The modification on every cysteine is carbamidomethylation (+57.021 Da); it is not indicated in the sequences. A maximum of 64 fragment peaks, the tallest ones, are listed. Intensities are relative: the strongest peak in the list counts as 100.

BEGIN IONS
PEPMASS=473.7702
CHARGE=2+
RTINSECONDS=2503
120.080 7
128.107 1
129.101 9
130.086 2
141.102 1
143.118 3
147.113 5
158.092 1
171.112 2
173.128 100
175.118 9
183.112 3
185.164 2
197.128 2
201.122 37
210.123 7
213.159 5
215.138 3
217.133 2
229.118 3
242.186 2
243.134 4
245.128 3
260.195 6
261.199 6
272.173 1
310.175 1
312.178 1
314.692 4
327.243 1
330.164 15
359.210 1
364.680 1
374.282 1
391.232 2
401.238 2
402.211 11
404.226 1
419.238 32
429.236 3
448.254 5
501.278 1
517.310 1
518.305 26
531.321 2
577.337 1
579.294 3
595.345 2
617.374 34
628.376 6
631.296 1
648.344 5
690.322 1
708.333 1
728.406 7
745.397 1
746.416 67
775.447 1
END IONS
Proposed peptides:
1. SLEVVPFR | 0.99
Modified residues: none
Error: -2.7 ppm
Explained intensity: 79%
Bond coverage: 5 of 7
Annotated peaks: 120.080 = imm(F); 158.092 = y1-NH3; 173.128 = a2; 175.118 = y1; 183.112 = b2-H2O; 197.128 = VP internal; 201.122 = b2; 215.138 = LE-CO internal; 217.133 = PF-CO internal; 229.118 = EV internal; 243.134 = LE internal; 245.128 = PF internal; 330.164 = b3; 401.238 = a4; 402.211 = y3-NH3; 419.238 = y3; 429.236 = b4; 501.278 = y4-NH3; 518.305 = y4; 617.374 = y5; 728.406 = y6-H2O; 746.416 = y6

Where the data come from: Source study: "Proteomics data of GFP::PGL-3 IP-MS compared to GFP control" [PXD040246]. The sample originates from Caenorhabditis elegans. Sample conditions: material: embryos; treatment: heat stress (26 °C); extract: GFP-Trap immunoprecipitation. The sample was digested using trypsin. Acquired on Orbitrap Exploris 480 with HCD.